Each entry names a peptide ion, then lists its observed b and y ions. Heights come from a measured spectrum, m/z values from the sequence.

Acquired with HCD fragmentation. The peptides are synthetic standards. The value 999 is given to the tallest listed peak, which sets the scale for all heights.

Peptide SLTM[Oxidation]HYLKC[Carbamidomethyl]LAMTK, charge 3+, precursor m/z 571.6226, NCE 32
[756.872:999] y12++ | [201.123:761] b2 | [632.831:582] y10++ | [147.113:459] y1 | [723.353:430] y6 | [248.160:336] y2 | [450.238:219] y4 | [564.301:219] y9++ | [379.201:219] y3 | [851.448:215] y7 |
[563.322:191] y5 | [964.532:178] y8 | [862.413:159] b7 | [426.228:53] y7++

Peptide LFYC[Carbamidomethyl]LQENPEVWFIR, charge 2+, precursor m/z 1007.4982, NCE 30
[946.515:999] y7 | [1317.659:614] y10 | [1189.600:604] y9 | [1060.557:511] y8 | [621.351:472] y4 | [261.160:464] b2 | [435.271:290] y3 | [1430.743:273] y11 | [175.119:221] y1 | [720.419:162] y5 |
[1590.773:162] y12 | [584.254:161] b4 | [424.223:155] b3 | [288.203:120] y2 | [825.396:44] b6 | [697.338:43] b5 | [1068.482:34] b8

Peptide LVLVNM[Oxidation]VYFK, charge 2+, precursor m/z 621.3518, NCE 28
[213.160:999] b2 | [1029.544:874] y8 | [817.391:632] y6 | [916.460:489] y7 | [326.244:289] b3 | [515.276:242] y8++ | [457.245:125] y3 | [294.181:102] y2 | [147.113:69] y1 | [703.348:64] y5 |
[556.313:62] y4 | [1128.612:50] y9 | [458.733:35] y7++ | [425.312:34] b4 | [564.810:32] y9++ | [409.199:31] y6++ | [686.391:12] b6 | [948.522:11] b8 | [785.459:9] b7 | [539.355:5] b5 |
[1095.591:5] b9

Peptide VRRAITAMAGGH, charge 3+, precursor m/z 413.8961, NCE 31
[156.077:999] y1 | [542.806:847] b11++ | [514.295:292] b10++ | [450.266:156] b8++ | [341.157:137] y4 | [213.098:107] y2 | [485.784:106] b9++ | [270.120:94] y3 | [472.197:78] y5 | [384.746:62] b7++ |
[206.643:41] b3++ | [349.227:37] b6++ | [543.234:36] y6 | [242.161:31] b4++ | [644.282:21] y7 | [412.278:20] b3 | [236.602:14] y5++ | [768.484:13] b7 | [492.756:13] y10++ | [298.703:12] b5++ |
[256.177:10] b2 | [757.366:7] y8 | [899.524:5] b8

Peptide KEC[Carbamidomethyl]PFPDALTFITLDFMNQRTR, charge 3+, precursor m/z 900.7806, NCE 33
[1020.023:999] y17++ | [1142.083:999] y19++ | [913.983:476] y15++ | [476.743:310] y7++ | [952.478:233] y7 | [418.175:218] b3 | [1093.557:211] y18++ | [175.119:189] y1 | [878.464:117] y14++ | [1222.099:117] y20++ |
[821.922:116] y13++ | [971.496:108] y16++ | [258.145:81] b2 | [1286.620:81] y21++ | [641.322:71] y10++ | [662.297:57] b5

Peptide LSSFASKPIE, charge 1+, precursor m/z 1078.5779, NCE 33
[358.197:999] y3 | [486.292:476] y4 | [506.261:289] b5 | [201.123:270] b2 | [288.155:213] b3 | [573.324:199] y5 | [818.441:163] b8 | [721.388:162] b7 | [593.293:147] b6 | [435.224:135] b4 |
[261.145:104] y2 | [644.361:81] y6 | [931.525:59] b9 | [878.462:26] y8 | [148.060:15] y1 | [791.430:15] y7

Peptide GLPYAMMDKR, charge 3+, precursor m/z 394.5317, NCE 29
[303.214:999] y2 | [751.359:759] y6 | [914.422:527] y7 | [457.715:412] y7++ | [680.322:379] y5 | [175.119:378] y1 | [506.241:297] y8++ | [171.113:288] b2 | [549.281:223] y4 | [376.183:207] y6++ |
[340.665:167] y5++ | [418.241:155] y3

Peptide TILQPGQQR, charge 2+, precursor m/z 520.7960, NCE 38
[585.310:999] y5 | [215.139:386] b2 | [826.453:340] y7 | [175.119:193] y1 | [713.369:170] y6 | [293.159:76] y5++ | [488.258:64] y4 | [328.223:53] b3 | [303.178:25] y2 | [431.236:17] y3